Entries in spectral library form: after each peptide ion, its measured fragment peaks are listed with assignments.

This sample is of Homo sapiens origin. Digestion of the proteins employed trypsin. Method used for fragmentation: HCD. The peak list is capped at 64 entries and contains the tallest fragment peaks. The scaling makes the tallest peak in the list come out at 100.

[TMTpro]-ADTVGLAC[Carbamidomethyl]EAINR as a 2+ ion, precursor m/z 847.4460
```
1533.75/100
1203.61/79 [y11]
1532.75/77
1538.76/51
1537.76/47
1536.75/40
175.12/36 [y1]
473.28/35 [y4]
748.42/29 [b5]
491.28/27 [b2]
1003.50/27 [y9]
1531.75/27
1515.72/24
932.54/18 [b7]
1318.64/17 [y12]
592.33/17 [b3]
861.50/16 [b6]
376.25/16 [b1]
691.40/15 [b4]
833.39/15 [y7]
305.21/15 [whole tag]
230.17/15
451.32/13
1521.74/13
1102.56/13 [y10]
272.14/11 [y2-NH3]
1519.74/11
361.12/10 [int AC[Carbamidomethyl]E]
1514.72/9
110.07/9
838.94/9 [precursor-NH3(2+)]
1464.72/8
762.35/8 [y6]
1221.61/8 [b9]
348.26/8 [a1]
1389.67/7
1159.58/7
233.18/7
946.47/7 [y8]
1461.71/6
602.32/6 [y5]
290.08/6 [int C[Carbamidomethyl]E]
431.25/6
1292.65/6 [b10]
1562.74/6
227.75/6
466.77/6
663.40/5 [a4]
1186.58/5 [y11-NH3]
272.17/5
112.09/5 [immonium R-NH3]
289.16/5 [y2]
158.09/5 [y1-NH3]
838.43/5 [precursor-H2O(2+)]
432.15/4 [int AC[Carbamidomethyl]EA]
1561.73/4
170.42/4
402.24/4 [y3]
1092.56/4 [b8]
255.11/4
1560.74/4
1489.72/4
1488.71/4
232.18/4
```
Est. probability: 99%

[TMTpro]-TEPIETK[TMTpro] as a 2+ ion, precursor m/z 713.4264
```
891.55/100 [y5]
535.31/90 [b2]
1270.72/82
1265.71/81
1269.72/65
451.32/61 [y1]
1268.72/59
1264.71/54
552.37/54 [y2]
681.41/50 [y3]
406.26/45 [b1]
230.17/42
745.44/37 [b4]
874.48/35 [b5]
305.22/29 [whole tag]
507.31/22 [a2]
863.44/20
717.45/18 [a4]
776.41/17
233.18/16
1020.59/16 [y6]
634.34/16
651.44/16
1263.72/15
632.36/15 [b3]
705.37/15
975.53/14 [b6]
434.26/14
1121.64/12
1247.69/11
722.47/11
1196.68/11
1002.57/10 [y6-H2O]
1252.71/10
958.52/10
1251.70/10
388.29/10
1250.70/9
794.49/9 [y4]
505.30/9
736.43/9
793.51/9
517.30/8 [b2-H2O]
993.57/8
564.40/8
663.40/8 [y3-H2O]
378.27/8 [a1]
232.18/8
1246.70/7
730.41/7
735.42/7
845.44/7
362.24/7
873.54/6 [y5-H2O]
662.38/6
734.42/6
340.19/6 [int EPI]
1194.67/6
704.92/6 [precursor-NH3(2+)]
1193.68/5
211.14/5 [int PI]
957.52/5 [b6-H2O]
183.15/5 [int PI-CO]
110.07/5
```
Est. probability: 99%

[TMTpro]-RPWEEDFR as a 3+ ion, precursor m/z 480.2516
```
322.19/100 [y2]
559.28/29 [b6(2+)]
175.12/22 [y1]
978.43/22 [y7]
120.08/19 [immonium F]
444.29/12
957.42/12
956.42/11
639.80/9
305.16/9 [y2-NH3]
695.30/9 [y5]
158.09/8 [y1-NH3]
962.44/8 [y7-H2O 2nd isotope]
538.35/8
112.09/8 [immonium R-NH3]
961.43/8 [y7-H2O isotope]
523.29/7
960.43/7 [y7-H2O]
350.22/7
190.10/7
115.09/6
639.30/6
642.31/6
284.14/6 [int PW]
881.38/6 [y6]
641.81/5
491.28/5
566.25/5 [y4]
657.25/4 [int PWEED]
256.14/4 [int PW-CO]
116.07/4
750.42/4
501.77/4 [b5(2+)]
955.42/3
727.42/3 [b3-NH3]
413.18/3 [int PWE]
437.21/3 [y3]
300.18/3
159.09/3 [immonium W]
231.16/3 [b1(2+)]
884.44/2
110.07/2
677.29/2 [y5-H2O]
590.35/2
631.37/2
437.25/2 [b4(2+)]
560.34/2
542.22/2 [int PWEE]
487.77/2
125.07/2
631.30/2
630.79/2
771.43/2
451.32/2
489.72/2 [y7(2+)]
113.07/2
985.41/2
423.25/2
157.11/2 [y1-H2O]
306.20/2
890.46/2
889.45/2
263.14/2
653.37/2
```
Est. probability: 99%